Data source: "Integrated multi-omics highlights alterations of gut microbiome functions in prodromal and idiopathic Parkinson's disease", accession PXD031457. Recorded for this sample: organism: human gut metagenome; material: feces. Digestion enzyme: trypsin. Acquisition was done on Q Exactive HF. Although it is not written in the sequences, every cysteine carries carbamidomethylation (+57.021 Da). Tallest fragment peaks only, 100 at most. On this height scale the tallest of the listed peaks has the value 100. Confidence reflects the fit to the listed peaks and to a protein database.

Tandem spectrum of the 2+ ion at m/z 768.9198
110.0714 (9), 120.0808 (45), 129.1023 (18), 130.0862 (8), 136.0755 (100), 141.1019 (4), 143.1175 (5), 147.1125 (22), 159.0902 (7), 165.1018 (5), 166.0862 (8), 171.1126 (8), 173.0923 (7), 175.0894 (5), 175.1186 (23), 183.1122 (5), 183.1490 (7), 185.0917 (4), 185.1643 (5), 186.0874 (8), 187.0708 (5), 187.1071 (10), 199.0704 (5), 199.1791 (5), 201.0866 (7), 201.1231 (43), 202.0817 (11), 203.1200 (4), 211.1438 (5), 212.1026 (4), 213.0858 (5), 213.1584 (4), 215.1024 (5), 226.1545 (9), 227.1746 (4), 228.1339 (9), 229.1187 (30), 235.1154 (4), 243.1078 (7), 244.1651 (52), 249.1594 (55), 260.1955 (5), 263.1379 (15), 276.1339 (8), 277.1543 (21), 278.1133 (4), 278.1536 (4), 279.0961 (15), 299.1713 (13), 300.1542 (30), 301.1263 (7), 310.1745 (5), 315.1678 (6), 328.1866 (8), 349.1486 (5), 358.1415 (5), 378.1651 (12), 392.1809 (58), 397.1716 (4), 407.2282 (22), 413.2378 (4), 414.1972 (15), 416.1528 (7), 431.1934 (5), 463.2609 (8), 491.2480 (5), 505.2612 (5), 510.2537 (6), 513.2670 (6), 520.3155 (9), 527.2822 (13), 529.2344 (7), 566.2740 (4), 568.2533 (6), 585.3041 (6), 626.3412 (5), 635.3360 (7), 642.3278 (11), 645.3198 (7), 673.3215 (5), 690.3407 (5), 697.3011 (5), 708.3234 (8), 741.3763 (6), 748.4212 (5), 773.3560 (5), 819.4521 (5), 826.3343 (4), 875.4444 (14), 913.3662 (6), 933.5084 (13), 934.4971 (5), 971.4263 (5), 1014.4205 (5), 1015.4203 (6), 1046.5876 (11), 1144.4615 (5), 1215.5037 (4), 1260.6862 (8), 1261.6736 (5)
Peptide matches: {"IYDVLNALDLYPK": 0.99}
Formula: C73H113N15O21
Monoisotopic mass: 1535.8235 Da
Precursor error: +1.0 ppm
Explained intensity: 46%
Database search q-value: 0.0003
Neutral mass: 1535.825 Da
Residues whose order the peaks leave open: I1-Y2
What each peak is: 147.1125 y1, 244.1651 y2, 407.2282 y3, 520.3155 y4, 635.3360 y5, 748.4212 y6, 819.4521 y7, 933.5084 y8, 1046.5876 y9, 1260.6862 y11, 277.1543 b2, 392.1809 b3, 491.2480 b4, 129.1023 y1-H2O, 130.0862 y1-NH3, 226.1545 y2-H2O, 249.1594 a2, 299.1713 internal LNA, 300.1542 internal ALD, 328.1866 internal DVL, 378.1651 internal YDV, 413.2378 internal ALDL, 414.1972 internal NALD, 505.2612 internal LDLY, 136.0755 Imm-Y